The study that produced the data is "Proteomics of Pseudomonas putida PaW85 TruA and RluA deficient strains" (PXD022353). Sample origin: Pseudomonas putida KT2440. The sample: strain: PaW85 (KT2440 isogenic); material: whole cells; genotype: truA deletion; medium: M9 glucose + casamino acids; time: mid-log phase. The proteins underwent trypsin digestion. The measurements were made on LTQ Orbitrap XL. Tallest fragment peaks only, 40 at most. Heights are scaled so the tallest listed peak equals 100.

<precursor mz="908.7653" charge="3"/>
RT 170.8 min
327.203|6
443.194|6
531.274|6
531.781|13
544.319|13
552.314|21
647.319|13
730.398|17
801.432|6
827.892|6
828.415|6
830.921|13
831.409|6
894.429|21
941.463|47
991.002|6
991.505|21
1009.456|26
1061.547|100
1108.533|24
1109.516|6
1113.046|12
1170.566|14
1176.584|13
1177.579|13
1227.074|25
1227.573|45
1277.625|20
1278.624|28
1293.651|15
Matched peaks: y10+ = 894.43, y11+ = 1009.46, y12+ = 1108.53, y14+ = 1293.65, y14++ = 647.32, y17++ = 827.89, y19++ = 941.46, y20++ = 991.00, y24++ = 1227.07, internal VNI = 327.20, y20++ 13C = 991.51, y24++ 13C = 1227.57
Top candidate: AAQNDDQVNIDFVGKVDGEAFAGGSAK picked at isotope +1, probability 35%; alternatively AAQNDDQ[Deamidated]VNIDFVGKVDGEAFAGGSAK, probability 30%; alternatively AAQN[Deamidated]DDQVNIDFVGKVDGEAFAGGSAK, probability 15%